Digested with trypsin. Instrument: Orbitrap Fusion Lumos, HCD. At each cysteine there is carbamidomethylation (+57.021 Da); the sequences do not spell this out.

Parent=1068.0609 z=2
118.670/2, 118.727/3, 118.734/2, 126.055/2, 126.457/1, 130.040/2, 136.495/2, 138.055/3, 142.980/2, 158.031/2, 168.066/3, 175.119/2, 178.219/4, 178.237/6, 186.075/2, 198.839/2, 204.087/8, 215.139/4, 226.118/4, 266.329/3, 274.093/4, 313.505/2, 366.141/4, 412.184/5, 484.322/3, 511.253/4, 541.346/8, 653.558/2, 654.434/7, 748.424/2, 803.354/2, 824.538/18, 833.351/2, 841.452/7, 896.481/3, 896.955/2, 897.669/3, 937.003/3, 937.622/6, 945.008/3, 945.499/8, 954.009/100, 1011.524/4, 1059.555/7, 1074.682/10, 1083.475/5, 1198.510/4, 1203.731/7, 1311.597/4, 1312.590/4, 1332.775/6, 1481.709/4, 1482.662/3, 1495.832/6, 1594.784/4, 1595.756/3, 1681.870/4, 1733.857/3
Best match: LDPQGEYEEHLGILGPVIR (confidence 99%)
Chemical formula: C96H151N25O30
Theoretical neutral mass: 2134.1059 Da
Error: +0.6 ppm
Share of listed intensity explained: 74%
Backbone bonds with an ion: 14 of 18
Measured neutral mass: 2134.107 Da
What each peak is:
118.670/2 [unassigned], 118.727/3 [unassigned], 118.734/2 [unassigned], 126.055/2 [unassigned], 126.457/1 [unassigned], 130.040/2 [unassigned], 136.495/2 [unassigned], 138.055/3 [unassigned], 142.980/2 [unassigned], 158.031/2 [unassigned], 168.066/3 [unassigned], 175.119/2 [y1], 178.219/4 [unassigned], 178.237/6 [unassigned], 186.075/2 [unassigned], 198.839/2 [unassigned], 204.087/8 [unassigned], 215.139/4 [unassigned], 226.118/4 [int PQ], 266.329/3 [unassigned], 274.093/4 [unassigned], 313.505/2 [unassigned], 366.141/4 [unassigned], 412.184/5 [int PQGE], 484.322/3 [y4], 511.253/4 [b5], 541.346/8 [y5], 653.558/2 [unassigned], 654.434/7 [y6], 748.424/2 [y13++], 803.354/2 [b7], 824.538/18 [y8], 833.351/2 [unassigned], 841.452/7 [y15++], 896.481/3 [y16-H2O++], 896.955/2 [y16-NH3++], 897.669/3 [unassigned], 937.003/3 [unassigned], 937.622/6 [y9], 945.008/3 [y17-H2O++], 945.499/8 [y17-NH3++], 954.009/100 [y17++], 1011.524/4 [y18++], 1059.555/7 [parent-NH3++], 1074.682/10 [y10], 1083.475/5 [unassigned], 1198.510/4 [b10], 1203.731/7 [y11], 1311.597/4 [b11], 1312.590/4 [b11 isotope], 1332.775/6 [y12], 1481.709/4 [b13], 1482.662/3 [unassigned], 1495.832/6 [y13], 1594.784/4 [b14], 1595.756/3 [unassigned], 1681.870/4 [y15], 1733.857/3 [unassigned]